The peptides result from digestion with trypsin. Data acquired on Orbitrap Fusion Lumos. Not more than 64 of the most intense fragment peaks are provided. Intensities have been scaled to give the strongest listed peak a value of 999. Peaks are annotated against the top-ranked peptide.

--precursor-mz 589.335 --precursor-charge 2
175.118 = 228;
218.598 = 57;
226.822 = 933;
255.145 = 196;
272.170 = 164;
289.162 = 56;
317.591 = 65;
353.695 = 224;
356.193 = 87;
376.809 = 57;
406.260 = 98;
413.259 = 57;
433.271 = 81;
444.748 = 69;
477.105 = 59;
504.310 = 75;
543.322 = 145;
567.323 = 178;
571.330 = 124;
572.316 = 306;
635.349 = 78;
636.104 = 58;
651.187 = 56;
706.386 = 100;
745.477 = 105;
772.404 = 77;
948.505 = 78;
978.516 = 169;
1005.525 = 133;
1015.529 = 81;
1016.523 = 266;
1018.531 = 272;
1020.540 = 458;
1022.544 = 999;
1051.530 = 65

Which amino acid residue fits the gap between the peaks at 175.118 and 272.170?
gap=97.052; residue=proline (P); residue mass=97.053

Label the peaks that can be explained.
175.118 = y1 +R | 272.170 = y2 +P | 635.349 = y5 +YVT | 772.404 = y6 +H | 406.260 = b1 +[+304.2071]-T | 543.322 = b2 +H | 706.386 = b3 +Y | 255.145 = y2-NH3 | 356.193 = y3-NH3 | 444.748 = b5-H2O(2+)

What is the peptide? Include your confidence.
{"[+304.2071]-THYVTPR": "98%"}

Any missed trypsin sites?
It has none.

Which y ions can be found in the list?
y1, y2, y5 and y6.